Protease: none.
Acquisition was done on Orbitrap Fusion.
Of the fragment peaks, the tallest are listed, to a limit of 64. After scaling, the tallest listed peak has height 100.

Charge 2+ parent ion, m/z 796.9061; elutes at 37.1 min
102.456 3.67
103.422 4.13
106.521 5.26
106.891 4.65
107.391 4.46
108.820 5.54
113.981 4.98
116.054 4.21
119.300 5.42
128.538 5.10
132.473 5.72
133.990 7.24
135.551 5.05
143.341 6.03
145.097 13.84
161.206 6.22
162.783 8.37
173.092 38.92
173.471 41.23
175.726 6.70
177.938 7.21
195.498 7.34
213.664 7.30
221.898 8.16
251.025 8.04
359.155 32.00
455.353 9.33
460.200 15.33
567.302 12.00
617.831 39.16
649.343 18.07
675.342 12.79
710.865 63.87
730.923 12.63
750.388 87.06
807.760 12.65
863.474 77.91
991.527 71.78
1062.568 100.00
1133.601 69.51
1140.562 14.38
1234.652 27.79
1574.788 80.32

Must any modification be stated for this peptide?
No modification to report.

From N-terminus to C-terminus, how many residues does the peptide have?
Residues: 15.

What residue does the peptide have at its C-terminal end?
It is glutamate (E).

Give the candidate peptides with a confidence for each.
TAADTAAQISKRKCE (99%)

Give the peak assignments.
750.388 (y6), 863.474 (y7), 991.527 (y8), 1062.568 (y9), 1133.601 (y10), 567.302 (y10 2+), 1234.652 (y11), 617.831 (y11 2+), 675.342 (y12 2+), 710.865 (y13 2+), 173.092 (b2), 359.155 (b4), 460.200 (b5), 145.097 (a2)